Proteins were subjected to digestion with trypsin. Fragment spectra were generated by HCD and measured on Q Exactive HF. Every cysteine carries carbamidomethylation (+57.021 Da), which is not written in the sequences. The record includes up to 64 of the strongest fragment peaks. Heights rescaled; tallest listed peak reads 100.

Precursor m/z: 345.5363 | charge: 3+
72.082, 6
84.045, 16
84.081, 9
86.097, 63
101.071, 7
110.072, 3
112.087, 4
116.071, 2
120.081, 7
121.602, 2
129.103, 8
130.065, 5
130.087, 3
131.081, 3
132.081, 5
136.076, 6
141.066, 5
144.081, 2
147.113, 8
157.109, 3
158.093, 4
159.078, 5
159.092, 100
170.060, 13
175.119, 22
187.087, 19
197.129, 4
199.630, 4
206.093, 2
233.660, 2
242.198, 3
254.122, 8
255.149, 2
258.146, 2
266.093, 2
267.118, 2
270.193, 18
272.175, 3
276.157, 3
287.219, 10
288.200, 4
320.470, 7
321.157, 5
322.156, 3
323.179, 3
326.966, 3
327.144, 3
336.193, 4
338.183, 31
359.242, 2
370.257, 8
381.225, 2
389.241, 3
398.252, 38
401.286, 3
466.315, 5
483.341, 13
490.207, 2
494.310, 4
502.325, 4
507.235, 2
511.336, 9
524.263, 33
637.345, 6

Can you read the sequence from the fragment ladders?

A neutral mass of 1033.587 Da follows from the precursor at m/z 345.5363 with charge 3+.

Beginning at water plus a proton (19.018), read the y ions from the C-terminus:
y1 175.119: +156.101 = R
y2 338.183: +163.064 = Y
y3 524.263: +186.080 = W
y4 637.345: +113.082 = L/I
From: last y ion; to: whole peptide (MH+); difference: 397.25 = an unassigned stretch

In the b series, reading runs from the N-terminus and begins at a proton (1.007):
b2 270.193: +269.186 = perhaps L/I + R (order unknown)
b3 398.252: +128.059 = Q
b4 511.336: +113.084 = L/I
Last b ion to MH+ minus water: 505.25 = an unassigned stretch

That gives <gap 269.186>QLWYR; these steps do not settle the rest. L = Leu or Ile.

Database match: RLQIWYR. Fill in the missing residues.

The gap of 269.186 is RL, calculated 269.185.
Total: 1033.582 Da calculated, 1033.587 Da from the precursor.

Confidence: confident
Annotation: 175.119 y_1 | 338.183 y_2 | 524.263 y_3 | 637.345 y_4 | 270.193 b_2 | 398.252 b_3 | 199.630 b_3^2 | 511.336 b_4 | 157.109 y_1-H2O | 158.093 y_1-NH3 | 321.157 y_2-NH3 | 507.235 y_3-NH3 | 254.122 y_3-NH3^2 | 381.225 b_3-NH3 | 494.310 b_4-NH3 | 242.198 a_2 | 370.257 a_3 | 483.341 a_4 | 84.045 immonium Q-NH3 | 86.097 immonium L/I | 101.071 immonium Q | 112.087 immonium R-NH3 | 136.076 immonium Y | 159.092 immonium W